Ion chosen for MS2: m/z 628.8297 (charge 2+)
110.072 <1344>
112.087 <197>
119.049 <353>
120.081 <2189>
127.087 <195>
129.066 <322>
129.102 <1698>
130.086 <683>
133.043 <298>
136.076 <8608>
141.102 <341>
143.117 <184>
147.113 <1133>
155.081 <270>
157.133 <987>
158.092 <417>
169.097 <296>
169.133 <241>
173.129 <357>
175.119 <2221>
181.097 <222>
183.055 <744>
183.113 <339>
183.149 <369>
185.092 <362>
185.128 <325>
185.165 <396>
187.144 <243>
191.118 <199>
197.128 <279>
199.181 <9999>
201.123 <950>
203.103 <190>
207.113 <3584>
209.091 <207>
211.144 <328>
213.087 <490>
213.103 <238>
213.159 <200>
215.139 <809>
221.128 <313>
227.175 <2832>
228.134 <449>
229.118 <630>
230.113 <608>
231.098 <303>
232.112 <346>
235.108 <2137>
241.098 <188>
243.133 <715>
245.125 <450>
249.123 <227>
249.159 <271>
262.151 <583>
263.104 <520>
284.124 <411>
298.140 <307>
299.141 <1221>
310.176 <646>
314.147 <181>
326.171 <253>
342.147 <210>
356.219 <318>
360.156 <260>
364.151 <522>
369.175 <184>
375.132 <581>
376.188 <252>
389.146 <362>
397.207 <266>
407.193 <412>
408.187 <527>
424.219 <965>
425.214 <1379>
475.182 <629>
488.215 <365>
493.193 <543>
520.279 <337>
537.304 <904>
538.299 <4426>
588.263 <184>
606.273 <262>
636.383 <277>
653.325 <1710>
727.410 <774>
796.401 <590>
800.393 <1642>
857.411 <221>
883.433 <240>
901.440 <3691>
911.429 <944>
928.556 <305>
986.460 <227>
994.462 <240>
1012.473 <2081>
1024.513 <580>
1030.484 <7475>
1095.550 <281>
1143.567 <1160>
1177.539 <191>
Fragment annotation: y1 +R 175.119; y2 +S 262.151; y3 +Y 425.214; y4 +I 538.299; y5 +D 653.325; y6 +F 800.393; y7 +T 901.440; y8 +E 1030.484; y9 +I 1143.567; b2 +II 227.175; b3 +E 356.219; y1-17 158.092; y2-17 245.125; y3-17 408.187; y7-18 883.433; y8-18 1012.473; a2 199.181; internal DI-28 201.123; internal ET-28 203.103; internal ET-18 213.087; internal IE-28 215.139; internal TF-28 221.128; internal DI 229.118; internal ET 231.098; internal FD-28 235.108; internal IE 243.133; internal TF 249.123; internal FD 263.104; internal TFD 364.151; internal FDI 376.188; internal ETFD 493.193; immonium R-17 112.087; immonium F 120.081; immonium Y 136.076
Assignment: IIETFDIYSR
Estimated probability: 0.99
Alternative assignments: nothing close
PTMs: none | Formula: C58H89N13O18 | Theoretical neutral mass: 1255.6449 Da | Precursor neutral mass: 1255.645 Da

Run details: Species in the dataset: Spodoptera frugiperda and Trichoplusia ni. The digesting enzyme was trypsin. These are deconvoluted peaks, so an ion of higher charge, the precursor included, can appear at its 1+ m/z.